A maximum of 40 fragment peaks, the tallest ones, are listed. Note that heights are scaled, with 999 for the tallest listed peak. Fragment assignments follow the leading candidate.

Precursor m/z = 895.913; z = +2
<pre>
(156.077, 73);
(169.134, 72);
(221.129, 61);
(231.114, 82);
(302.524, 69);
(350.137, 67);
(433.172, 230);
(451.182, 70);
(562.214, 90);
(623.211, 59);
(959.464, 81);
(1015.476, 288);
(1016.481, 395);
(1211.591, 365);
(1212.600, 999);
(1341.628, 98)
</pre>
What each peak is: y1 +H = 156.077, y8 = 1015.476, y10 +PV = 1211.591, b3 +SDF = 350.137, b4 +T = 451.182, b4-H2O = 433.172, b5-H2O = 562.214
Proposed peptides:
1. SDFTEPVGPSFWERH	good, 90%
Monoisotopic mass: 1789.8060 Da; Explained intensity: 38%; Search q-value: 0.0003; Observed mass: 1789.811 Da; Stretches of unproven order: S1-F3, P6-V7, G8-R14

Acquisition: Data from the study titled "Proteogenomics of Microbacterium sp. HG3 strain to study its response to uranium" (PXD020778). Sample: Microbacterium sp. The sample: strain: HG3. Protein digestion was performed with trypsin. The measurements were made on Q Exactive HF.